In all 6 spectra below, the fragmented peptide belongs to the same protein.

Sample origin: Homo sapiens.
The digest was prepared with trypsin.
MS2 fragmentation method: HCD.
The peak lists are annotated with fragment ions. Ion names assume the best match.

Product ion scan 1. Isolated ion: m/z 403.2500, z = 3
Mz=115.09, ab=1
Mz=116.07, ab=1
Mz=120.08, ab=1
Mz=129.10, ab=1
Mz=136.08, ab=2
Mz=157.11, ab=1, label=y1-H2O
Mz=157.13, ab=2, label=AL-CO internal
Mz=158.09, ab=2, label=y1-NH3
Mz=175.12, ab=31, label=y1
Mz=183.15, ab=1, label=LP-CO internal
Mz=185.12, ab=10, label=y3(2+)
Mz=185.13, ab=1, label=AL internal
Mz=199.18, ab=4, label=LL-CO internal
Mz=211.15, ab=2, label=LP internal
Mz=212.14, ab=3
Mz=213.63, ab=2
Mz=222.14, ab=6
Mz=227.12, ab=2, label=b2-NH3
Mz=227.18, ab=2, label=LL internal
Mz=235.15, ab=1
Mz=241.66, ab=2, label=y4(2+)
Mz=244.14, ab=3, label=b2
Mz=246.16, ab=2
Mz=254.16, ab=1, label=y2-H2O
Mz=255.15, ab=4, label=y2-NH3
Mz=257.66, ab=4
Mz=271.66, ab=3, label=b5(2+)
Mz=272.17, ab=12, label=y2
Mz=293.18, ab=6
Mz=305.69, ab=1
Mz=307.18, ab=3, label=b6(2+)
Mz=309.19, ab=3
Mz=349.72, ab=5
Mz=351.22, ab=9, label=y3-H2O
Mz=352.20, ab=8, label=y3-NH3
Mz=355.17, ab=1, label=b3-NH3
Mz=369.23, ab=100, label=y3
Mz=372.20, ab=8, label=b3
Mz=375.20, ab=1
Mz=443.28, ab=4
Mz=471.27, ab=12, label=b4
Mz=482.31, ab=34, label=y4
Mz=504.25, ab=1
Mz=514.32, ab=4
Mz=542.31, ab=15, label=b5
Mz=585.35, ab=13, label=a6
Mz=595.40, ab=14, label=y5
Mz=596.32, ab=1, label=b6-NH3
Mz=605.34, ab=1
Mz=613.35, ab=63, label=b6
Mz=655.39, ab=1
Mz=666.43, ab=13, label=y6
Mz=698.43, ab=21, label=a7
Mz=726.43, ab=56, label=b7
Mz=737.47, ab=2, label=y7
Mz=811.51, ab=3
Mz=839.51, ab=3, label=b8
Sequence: SRQVAALLPPR
Confidence: firm

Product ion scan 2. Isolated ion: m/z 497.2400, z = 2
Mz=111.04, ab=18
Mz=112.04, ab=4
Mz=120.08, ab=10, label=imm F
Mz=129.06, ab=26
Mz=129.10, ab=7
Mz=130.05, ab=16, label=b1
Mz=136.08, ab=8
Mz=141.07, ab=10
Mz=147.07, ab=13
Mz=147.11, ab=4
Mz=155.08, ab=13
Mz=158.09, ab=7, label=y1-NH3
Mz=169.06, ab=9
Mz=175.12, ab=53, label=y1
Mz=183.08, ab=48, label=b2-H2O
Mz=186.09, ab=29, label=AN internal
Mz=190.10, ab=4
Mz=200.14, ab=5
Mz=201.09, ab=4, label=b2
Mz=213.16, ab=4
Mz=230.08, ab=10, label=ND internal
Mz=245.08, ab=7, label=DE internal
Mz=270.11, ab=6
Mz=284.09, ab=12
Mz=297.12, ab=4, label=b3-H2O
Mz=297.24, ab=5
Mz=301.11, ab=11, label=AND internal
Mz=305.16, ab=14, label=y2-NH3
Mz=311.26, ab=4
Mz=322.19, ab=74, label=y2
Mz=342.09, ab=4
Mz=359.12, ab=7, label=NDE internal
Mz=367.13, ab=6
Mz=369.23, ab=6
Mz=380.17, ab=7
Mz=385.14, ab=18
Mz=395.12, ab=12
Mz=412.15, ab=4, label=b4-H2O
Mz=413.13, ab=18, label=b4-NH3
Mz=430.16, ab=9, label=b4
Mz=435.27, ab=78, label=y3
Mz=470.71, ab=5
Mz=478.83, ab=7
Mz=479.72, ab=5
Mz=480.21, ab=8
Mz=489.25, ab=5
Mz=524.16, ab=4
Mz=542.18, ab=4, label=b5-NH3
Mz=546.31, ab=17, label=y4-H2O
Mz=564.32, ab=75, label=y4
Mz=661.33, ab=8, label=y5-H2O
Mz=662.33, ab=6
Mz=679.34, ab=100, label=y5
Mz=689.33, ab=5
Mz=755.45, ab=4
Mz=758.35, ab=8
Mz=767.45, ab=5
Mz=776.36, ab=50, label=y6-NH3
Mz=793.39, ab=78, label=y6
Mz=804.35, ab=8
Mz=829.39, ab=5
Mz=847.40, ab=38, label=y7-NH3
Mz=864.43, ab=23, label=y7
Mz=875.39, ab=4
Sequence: [+42.0106]-SANDELFR
Confidence: firm

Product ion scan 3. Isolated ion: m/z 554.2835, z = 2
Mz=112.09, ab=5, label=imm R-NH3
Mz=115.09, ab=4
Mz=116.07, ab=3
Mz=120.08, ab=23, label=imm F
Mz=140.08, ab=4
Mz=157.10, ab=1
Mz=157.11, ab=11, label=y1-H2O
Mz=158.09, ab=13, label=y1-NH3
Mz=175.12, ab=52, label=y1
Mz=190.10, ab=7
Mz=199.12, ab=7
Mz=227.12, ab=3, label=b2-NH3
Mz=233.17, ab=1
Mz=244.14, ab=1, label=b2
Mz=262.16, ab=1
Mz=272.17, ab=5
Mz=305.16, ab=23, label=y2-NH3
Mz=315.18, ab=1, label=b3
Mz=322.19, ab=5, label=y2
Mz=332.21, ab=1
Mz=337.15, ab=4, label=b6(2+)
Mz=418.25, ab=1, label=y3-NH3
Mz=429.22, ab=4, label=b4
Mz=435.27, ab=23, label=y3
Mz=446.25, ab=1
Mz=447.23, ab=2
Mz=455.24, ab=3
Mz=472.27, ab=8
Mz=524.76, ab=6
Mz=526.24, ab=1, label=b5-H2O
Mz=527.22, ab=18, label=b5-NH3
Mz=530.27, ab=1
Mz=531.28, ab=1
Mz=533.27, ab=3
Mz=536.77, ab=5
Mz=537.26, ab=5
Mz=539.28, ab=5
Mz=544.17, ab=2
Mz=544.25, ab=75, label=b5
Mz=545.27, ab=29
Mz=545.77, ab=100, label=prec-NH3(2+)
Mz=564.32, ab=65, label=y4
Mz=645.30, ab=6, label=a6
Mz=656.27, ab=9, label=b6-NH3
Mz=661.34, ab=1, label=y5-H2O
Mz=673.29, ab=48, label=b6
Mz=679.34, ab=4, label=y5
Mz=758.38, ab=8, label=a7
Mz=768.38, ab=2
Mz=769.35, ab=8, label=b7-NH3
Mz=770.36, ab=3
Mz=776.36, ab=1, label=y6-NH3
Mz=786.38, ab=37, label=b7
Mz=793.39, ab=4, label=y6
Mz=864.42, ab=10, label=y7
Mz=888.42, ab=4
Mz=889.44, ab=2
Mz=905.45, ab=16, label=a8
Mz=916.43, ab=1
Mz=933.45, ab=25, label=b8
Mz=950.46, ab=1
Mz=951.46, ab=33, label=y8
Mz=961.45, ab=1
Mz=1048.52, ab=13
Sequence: RSANDELFR
Confidence: firm

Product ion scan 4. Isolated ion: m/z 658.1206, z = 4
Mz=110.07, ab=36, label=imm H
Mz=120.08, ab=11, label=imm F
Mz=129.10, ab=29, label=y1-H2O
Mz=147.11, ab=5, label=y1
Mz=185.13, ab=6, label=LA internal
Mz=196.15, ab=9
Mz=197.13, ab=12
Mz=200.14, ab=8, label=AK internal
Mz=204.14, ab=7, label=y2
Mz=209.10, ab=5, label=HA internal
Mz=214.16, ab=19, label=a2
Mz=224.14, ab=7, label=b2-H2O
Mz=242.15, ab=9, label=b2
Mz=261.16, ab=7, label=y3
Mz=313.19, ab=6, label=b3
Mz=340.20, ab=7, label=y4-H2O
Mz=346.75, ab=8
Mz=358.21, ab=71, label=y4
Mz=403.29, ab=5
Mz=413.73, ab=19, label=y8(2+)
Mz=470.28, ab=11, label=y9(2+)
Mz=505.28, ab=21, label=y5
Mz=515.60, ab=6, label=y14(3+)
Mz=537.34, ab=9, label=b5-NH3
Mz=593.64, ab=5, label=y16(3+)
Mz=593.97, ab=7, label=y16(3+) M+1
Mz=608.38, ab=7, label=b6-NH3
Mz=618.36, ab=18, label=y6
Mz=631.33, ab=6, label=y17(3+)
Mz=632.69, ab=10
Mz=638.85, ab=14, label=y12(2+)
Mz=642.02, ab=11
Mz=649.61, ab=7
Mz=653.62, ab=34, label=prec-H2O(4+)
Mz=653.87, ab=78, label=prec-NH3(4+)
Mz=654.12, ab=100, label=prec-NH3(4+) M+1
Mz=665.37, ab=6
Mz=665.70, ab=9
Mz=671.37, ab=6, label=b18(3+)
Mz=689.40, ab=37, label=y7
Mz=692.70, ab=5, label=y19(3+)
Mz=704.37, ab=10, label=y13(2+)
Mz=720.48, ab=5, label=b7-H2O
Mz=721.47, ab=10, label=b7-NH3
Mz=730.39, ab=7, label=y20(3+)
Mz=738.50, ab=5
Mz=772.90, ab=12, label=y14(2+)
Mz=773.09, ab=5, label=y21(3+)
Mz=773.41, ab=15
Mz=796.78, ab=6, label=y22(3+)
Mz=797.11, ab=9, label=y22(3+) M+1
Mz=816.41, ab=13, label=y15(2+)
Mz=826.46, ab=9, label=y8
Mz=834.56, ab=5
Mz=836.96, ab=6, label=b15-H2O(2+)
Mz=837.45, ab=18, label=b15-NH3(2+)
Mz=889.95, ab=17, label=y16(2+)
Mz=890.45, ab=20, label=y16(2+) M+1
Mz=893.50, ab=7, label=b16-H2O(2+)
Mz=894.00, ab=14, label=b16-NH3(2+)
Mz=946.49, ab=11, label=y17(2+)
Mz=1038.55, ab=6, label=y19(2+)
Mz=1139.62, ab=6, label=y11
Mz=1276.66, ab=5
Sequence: QLAKLAIIFSHMHAELHALFPGGK
Confidence: firm

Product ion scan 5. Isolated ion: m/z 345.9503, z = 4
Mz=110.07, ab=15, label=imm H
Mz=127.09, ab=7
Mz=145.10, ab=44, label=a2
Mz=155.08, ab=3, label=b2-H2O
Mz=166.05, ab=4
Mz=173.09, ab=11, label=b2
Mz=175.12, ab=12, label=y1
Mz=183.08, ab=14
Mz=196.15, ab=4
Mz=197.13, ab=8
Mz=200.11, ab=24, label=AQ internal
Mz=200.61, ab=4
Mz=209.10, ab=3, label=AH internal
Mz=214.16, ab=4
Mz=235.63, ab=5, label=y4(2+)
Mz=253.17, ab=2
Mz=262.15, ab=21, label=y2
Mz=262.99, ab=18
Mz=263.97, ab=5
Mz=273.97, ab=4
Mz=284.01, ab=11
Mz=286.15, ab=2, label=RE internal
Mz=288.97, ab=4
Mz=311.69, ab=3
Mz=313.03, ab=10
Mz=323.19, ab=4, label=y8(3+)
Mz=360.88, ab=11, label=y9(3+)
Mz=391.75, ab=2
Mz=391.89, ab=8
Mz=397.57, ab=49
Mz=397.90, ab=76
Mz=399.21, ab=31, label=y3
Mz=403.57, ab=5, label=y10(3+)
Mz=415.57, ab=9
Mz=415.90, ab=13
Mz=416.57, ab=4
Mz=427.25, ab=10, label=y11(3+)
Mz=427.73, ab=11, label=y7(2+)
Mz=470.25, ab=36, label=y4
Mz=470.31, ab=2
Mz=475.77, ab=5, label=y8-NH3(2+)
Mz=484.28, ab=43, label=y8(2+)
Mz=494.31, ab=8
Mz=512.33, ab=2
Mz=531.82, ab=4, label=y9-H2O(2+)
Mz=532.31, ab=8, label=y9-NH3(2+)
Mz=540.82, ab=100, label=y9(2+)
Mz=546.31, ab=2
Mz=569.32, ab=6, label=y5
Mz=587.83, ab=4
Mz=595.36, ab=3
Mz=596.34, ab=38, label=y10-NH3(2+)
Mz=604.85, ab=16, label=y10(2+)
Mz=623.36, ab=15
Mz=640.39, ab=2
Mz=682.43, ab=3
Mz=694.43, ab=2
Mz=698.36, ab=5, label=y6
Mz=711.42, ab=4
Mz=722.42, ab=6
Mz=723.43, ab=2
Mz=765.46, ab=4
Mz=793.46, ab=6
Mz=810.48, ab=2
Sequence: TAQLLREVAHSR
Confidence: firm

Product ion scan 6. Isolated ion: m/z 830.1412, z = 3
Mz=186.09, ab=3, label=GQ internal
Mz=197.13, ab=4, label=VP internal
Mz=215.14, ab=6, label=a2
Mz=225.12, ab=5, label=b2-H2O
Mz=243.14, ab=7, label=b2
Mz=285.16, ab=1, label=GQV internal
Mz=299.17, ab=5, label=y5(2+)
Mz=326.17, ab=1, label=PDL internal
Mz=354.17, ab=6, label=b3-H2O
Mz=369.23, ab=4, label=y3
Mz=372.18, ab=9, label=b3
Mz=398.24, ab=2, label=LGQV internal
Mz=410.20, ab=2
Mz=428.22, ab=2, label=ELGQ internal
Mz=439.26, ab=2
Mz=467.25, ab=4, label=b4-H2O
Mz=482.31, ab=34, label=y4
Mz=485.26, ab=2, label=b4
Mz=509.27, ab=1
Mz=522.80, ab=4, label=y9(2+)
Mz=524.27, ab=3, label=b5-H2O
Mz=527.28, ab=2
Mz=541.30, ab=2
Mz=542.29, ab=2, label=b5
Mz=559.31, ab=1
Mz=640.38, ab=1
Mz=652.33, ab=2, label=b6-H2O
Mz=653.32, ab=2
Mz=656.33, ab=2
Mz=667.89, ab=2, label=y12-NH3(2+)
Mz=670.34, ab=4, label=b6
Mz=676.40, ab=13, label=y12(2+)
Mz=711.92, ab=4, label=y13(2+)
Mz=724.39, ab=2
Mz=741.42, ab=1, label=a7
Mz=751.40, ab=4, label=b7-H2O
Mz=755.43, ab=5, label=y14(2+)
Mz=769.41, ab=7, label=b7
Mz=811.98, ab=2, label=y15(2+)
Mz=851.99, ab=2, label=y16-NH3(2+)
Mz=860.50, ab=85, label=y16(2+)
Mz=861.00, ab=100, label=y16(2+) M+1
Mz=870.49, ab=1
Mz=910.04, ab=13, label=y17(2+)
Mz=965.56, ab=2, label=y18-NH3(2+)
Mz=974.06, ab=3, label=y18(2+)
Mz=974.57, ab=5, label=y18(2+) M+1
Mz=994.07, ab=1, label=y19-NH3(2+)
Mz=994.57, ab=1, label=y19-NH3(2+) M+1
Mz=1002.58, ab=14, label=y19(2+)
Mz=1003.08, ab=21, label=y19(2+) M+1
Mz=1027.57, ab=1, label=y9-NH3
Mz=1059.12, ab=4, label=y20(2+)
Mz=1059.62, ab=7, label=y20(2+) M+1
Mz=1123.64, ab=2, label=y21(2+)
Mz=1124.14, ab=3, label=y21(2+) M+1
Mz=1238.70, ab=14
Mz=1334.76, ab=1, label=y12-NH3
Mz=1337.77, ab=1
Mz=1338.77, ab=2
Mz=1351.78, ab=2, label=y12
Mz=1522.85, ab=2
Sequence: ELELGQVPLSAPPLPPRPDLPPR
Confidence: firm

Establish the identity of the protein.
E3 ubiquitin-protein ligase CBL-C (CBLC, Q9ULV8).

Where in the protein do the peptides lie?
TAQLLREVAHSR (51-62), SRQVAALLPPR (91-101), RSANDELFR (104-112), SANDELFR (105-112), QLAKLAIIFSHMHAELHALFPGGK (120-143), ELELGQVPLSAPPLPPRPDLPPR (423-445).

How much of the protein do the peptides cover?
The covered part amounts to 79 of 474 residues (17%).